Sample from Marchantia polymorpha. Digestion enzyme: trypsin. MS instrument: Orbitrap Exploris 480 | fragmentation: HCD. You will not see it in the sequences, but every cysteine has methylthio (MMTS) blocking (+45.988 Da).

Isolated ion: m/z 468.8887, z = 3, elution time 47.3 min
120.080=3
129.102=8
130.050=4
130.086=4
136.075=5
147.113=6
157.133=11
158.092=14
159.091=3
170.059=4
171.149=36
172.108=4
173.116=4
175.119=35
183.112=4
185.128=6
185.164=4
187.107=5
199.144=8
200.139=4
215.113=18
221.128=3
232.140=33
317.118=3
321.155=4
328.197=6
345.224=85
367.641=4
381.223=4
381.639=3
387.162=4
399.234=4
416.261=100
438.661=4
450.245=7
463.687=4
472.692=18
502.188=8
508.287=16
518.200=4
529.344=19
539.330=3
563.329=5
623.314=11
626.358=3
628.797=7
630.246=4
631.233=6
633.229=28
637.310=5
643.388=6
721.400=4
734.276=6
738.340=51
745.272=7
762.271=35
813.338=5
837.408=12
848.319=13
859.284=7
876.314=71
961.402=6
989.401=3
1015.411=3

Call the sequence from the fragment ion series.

At charge 3+, a precursor m/z of 468.8887 gives a neutral mass of 1403.644 Da.

y ions, from the C-terminus, starting at water plus a proton (19.018):
y1 175.119: +156.101 = R
y2 232.140: +57.021 = G
y3 345.224: +113.084 = L/I
y4 416.261: +71.037 = A
y5 529.344: +113.083 = L/I
y6 643.388: +114.044 = N
Step from the last y ion to MH+: 761.26 = unidentified residues

b series, N-terminal residue first, counted from a proton (1.007):
b(n) 518.200: +517.193 = unidentified residues
b(n) 633.229: +115.029 = D
b(n) 762.271: +129.042 = E
b(n) 876.314: +114.043 = N
b(n) 989.401: +113.087 = L/I

So far the sequence reads [gap 517.193]DENLALGR, with masses in place of the unread parts. Any L could be I.

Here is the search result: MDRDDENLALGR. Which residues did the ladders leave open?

517.193 = MDRD (calculated 517.195)
Whole peptide: calculated 1403.646 Da, measured 1403.644.

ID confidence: secure
Interpreted peaks: 157.133 is internal LA-CO; 158.092 is y1-NH3; 173.116 is y3 2+; 175.119 is y1; 185.128 is internal LA; 215.113 is y2-NH3; 232.140 is y2; 317.118 is b5 2+; 328.197 is y3-NH3; 345.224 is y3; 381.639 is b6 2+; 387.162 is internal DRD; 399.234 is y4-NH3; 416.261 is y4; 438.661 is b7 2+; 502.188 is internal DRDD; 518.200 is b4; 529.344 is y5; 626.358 is y6-NH3; 628.797 is y11-NH3 2+; 633.229 is b5; 637.310 is y11 2+; 643.388 is y6; 734.276 is a6; 762.271 is b6; 848.319 is a7; 859.284 is b7-NH3; 876.314 is b7; 961.402 is a8; 989.401 is b8
Probably mixed in: VVDDGLYR, 2+, precursor 468.74. Ions: 199.144 is b2; 508.287 is y4; 623.314 is y5; 738.340 is y6; 837.408 is y7